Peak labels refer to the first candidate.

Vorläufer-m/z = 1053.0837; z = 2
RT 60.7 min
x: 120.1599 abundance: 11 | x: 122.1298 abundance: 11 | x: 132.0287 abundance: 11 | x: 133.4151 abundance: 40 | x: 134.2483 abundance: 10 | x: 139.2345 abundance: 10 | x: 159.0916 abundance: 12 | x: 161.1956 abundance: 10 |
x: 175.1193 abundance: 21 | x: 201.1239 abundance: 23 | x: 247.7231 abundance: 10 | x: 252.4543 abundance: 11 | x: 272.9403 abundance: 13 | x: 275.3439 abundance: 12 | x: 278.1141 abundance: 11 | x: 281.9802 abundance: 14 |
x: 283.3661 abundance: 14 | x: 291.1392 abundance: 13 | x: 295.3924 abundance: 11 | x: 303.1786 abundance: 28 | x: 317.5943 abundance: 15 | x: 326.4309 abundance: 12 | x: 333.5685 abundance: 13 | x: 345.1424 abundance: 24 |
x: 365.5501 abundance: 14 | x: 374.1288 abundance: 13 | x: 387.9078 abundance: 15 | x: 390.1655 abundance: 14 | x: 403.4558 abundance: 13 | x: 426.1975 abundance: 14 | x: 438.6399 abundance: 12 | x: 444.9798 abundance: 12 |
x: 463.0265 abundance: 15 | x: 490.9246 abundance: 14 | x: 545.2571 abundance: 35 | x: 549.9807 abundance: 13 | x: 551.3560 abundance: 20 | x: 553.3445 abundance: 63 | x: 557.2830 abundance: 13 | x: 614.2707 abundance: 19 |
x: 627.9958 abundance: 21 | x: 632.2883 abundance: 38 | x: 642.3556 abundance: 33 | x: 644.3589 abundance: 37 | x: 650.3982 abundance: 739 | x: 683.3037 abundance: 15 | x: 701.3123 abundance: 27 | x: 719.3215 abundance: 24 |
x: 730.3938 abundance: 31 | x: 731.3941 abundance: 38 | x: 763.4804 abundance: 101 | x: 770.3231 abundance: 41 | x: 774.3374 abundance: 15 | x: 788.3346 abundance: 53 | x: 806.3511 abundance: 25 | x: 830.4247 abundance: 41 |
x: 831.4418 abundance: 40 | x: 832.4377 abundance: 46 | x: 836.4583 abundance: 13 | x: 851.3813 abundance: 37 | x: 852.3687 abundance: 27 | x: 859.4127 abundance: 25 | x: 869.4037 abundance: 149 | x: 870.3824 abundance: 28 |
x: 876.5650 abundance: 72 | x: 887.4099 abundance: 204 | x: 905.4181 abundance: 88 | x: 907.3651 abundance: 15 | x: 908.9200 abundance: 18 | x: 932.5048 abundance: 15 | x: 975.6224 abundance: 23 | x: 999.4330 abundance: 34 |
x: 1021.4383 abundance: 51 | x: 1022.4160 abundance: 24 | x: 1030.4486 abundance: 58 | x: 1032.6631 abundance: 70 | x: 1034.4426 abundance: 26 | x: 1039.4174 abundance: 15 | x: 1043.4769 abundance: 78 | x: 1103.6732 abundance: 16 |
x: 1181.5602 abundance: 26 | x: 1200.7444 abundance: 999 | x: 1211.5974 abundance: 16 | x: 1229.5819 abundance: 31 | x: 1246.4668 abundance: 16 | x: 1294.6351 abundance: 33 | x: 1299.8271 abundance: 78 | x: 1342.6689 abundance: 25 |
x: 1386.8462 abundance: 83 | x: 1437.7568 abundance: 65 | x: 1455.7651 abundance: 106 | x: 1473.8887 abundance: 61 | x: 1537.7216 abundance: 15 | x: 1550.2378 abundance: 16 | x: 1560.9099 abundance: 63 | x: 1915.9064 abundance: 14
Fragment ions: 175.12 (y1) | 553.34 (y5) | 650.40 (y6) | 763.48 (y7) | 876.57 (y8) | 975.62 (y9) | 1032.66 (y10) | 1200.74 (y12) | 1299.83 (y13) | 1386.85 (y14) | 1473.89 (y15) | 1560.91 (y16) | 201.12 (b2) | 545.26 (b5) | 632.29 (b6) | 719.32 (b7) | 806.35 (b8) | 905.42 (b9) | 1342.67 (b14) | 1455.77 (b15) | 614.27 (b6-H2O) | 701.31 (b7-H2O) | 788.33 (b8-H2O) | 887.41 (b9-H2O) | 1211.60 (b13-H2O) | 1437.76 (b15-H2O) | 345.14 (TDQ internal) | 551.36 (PAGVIL internal)
Hits: {"SITDQSSSVPAGVILPPPAIR": "confident"}
PTMs: none
Molecular formula: C93H157N25O30
Theoretical neutral mass: 2104.1528 Da
Precursor error: +0.0 ppm
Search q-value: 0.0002
Protein: Pre-mRNA-splicing factor sap114 (sap114, O13900)
Protein's organism: Schizosaccharomyces pombe
Precursor neutral mass: 2104.153 Da

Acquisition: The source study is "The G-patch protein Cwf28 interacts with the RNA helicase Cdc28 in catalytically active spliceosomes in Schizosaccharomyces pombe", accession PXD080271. Organism: Schizosaccharomyces pombe. Tandem affinity purification of Cwf28-TAP complexes; DTT reduction, iodoacetamide alkylation, overnight trypsin digestion, C18 microtip cleanup; nanoLC C18 60-min gradient on Orbitrap Elite, DDA Top15 HCD; technical duplicates; MaxQuant iBAQ. Enzymatic digestion was performed using trypsin. Data were collected with HCD fragmentation on LTQ Orbitrap Elite.